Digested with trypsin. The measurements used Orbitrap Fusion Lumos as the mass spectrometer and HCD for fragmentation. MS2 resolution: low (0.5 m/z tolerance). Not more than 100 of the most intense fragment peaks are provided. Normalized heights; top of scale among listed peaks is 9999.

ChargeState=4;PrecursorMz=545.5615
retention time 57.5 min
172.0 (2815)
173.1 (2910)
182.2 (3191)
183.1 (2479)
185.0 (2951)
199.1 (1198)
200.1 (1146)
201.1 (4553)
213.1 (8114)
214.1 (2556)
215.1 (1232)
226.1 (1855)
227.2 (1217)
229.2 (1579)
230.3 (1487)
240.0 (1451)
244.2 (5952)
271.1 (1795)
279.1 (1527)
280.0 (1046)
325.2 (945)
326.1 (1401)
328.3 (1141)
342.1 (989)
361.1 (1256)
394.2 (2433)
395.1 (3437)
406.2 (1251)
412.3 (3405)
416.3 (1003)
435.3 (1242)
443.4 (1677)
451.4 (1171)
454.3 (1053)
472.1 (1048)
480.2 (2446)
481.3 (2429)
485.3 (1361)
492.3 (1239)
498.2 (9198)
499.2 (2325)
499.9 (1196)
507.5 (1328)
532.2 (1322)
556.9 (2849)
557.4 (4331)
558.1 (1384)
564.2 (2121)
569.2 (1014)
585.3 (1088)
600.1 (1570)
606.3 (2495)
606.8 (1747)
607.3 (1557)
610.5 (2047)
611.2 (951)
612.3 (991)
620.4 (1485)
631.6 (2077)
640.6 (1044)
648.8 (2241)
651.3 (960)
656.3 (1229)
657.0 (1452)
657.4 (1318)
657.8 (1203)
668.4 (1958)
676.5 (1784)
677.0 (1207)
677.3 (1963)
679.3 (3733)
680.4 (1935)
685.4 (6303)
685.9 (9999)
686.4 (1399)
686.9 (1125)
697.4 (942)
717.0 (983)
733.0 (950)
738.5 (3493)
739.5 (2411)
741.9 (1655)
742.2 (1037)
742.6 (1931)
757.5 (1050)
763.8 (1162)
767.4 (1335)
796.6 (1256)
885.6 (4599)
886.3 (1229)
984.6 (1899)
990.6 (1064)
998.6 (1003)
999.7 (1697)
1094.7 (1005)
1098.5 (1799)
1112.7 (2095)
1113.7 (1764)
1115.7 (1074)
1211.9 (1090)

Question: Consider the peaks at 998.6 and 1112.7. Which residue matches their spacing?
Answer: The spacing comes out at 114.1. That corresponds to asparagine (N), residue mass 114.0.

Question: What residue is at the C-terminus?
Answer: Lysine, written K.

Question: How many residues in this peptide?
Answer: 20 residues in total.

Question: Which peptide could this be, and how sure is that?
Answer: QAPDIGDLGTVNLFKRPLPK
Match confidence: firm, 99%

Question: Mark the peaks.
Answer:
m/z 182.2: b(2)-18
m/z 244.2: y(2)
m/z 394.2: b(4)-18
m/z 412.3: b(4)
m/z 454.3: y(4)
m/z 610.5: y(5)
m/z 657.0: y(11)^2
m/z 679.3: b(7)-18
m/z 680.4: b(7)-18 isotope
m/z 685.9: y(12)^2
m/z 697.4: b(7)
m/z 738.5: y(6)
m/z 741.9: y(13)^2
m/z 885.6: y(7)
m/z 990.6: y(18)^2
m/z 998.6: y(8)
m/z 1094.7: y(9)-18
m/z 1112.7: y(9)
m/z 1113.7: y(9) isotope
m/z 1211.9: y(10)

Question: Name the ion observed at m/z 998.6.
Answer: m/z 998.6 = y(8); the last 8 residues (LFKRPLPK), charge 1+.